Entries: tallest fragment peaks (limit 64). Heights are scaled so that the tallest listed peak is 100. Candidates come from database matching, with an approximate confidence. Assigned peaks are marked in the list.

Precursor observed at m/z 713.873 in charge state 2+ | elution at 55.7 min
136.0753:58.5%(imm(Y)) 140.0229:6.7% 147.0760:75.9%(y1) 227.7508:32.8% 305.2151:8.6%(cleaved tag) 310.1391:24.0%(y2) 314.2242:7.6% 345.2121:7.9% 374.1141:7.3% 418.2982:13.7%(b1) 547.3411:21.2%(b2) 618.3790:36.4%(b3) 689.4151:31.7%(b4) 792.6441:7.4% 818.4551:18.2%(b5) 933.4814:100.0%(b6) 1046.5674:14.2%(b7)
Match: [+304.2071]-LEAAEDIAYQ, probability 0.99
Mods: a TMTpro tag on the N-terminus | Calculated mass: 1425.7312 Da | Intensity explained: 85% | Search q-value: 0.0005 | From protein: Prohibitin 1 (PHB1, P35232) | Location: 241-250 | Species: Homo sapiens | Cleavage: one end was not made by the enzyme | Residues whose order the peaks leave open: none

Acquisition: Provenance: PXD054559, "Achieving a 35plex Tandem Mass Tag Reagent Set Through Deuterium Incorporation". This sample is of Homo sapiens origin. Recorded for this sample: material: cells. For digestion, trypsin was used. The technique used to fragment the peptides was HCD.